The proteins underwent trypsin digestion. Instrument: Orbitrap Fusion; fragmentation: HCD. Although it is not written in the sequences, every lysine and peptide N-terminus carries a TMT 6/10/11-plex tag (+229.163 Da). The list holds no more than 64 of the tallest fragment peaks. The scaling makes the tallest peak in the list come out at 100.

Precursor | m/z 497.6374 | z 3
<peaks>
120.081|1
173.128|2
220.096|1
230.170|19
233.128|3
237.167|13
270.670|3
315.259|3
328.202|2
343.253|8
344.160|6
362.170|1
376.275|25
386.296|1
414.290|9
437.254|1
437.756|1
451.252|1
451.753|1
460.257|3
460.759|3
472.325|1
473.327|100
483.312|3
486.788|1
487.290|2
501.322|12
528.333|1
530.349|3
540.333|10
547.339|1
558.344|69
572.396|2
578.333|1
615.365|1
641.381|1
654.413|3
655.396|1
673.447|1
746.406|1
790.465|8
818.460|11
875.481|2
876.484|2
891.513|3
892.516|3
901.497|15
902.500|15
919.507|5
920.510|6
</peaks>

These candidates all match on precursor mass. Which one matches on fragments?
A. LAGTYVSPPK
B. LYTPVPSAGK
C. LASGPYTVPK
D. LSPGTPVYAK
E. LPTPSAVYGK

Selected: C, LASGPYTVPK.

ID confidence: secure, 99%
Interpreted peaks:
- 473.327: y2
- 558.344: b4
- 376.275: y1
- 230.170: whole tag
- 902.500: b7-18 13C
- 901.497: b7-18
- 237.167: y2(2+)
- 501.322: b3
- 818.460: b6
- 540.333: b4-18
- 414.290: b2
- 790.465: a6
- 343.253: b1
- 344.160: int. PYT-18
- 920.510: b7 13C
- 919.507: b7
- 315.259: a1
- 892.516: a7 13C
- 891.513: a7
- 483.312: b3-18
- 530.349: a4
- 572.396: y3
- 487.290: y7-18(2+) 13C
- 486.788: y7-18(2+)
- 386.296: a2
- 362.170: int. PYT
- 655.396: b5
- 673.447: y4